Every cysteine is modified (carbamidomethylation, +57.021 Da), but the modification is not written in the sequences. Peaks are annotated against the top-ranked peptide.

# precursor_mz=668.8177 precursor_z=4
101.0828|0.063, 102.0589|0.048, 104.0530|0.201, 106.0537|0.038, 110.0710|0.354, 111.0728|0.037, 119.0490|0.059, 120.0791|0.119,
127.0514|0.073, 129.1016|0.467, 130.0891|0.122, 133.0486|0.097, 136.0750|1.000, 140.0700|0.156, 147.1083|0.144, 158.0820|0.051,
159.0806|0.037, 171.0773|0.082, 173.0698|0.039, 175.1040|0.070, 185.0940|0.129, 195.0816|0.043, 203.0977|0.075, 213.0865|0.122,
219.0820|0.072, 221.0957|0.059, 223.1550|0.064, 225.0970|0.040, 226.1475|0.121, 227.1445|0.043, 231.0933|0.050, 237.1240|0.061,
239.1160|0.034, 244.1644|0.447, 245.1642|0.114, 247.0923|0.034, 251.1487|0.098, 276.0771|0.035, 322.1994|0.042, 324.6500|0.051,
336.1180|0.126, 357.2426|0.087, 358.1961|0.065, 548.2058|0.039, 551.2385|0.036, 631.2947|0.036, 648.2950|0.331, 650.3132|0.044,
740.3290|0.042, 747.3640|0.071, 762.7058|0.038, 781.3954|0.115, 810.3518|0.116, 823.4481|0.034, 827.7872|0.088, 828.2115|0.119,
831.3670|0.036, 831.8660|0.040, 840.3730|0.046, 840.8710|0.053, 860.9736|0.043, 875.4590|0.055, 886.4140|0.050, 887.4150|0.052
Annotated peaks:
m/z 110.0710: imm H
m/z 648.2950: y5
m/z 104.0530: imm M
m/z 120.0791: imm F
m/z 747.3640: y6
m/z 875.4590: y7
m/z 840.8710: b14-H2O(2+)
m/z 887.4150: b7
m/z 324.6500: y5(2+)
m/z 740.3290: b6
m/z 111.0728: imm H isotope
m/z 551.2385: y4
m/z 239.1160: b2
Assignment: HTTERDFHVDEQ(+0.98)TTVKVPMMNR
Conf.: 0.50
Other contenders: HTTERDFHVDEQTTVKVPMMNR with an M+1 precursor [0.15]; none of these [0.35]
A deamidated peptide is hard to tell from a heavier isotope of the unmodified one.

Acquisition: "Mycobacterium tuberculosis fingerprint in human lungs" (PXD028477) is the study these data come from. The study's record names Homo sapiens and Mycobacterium tuberculosis H37Rv. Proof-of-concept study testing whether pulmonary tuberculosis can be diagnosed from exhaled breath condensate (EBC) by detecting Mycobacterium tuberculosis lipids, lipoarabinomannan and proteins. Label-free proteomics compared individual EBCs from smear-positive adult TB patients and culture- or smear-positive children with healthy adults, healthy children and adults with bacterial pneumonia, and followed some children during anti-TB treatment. Experimental condition: material: exhaled breath condensate; extract: total protein, trypsin digest. enzyme=trypsin. Spectrometer: Q Exactive HF-X.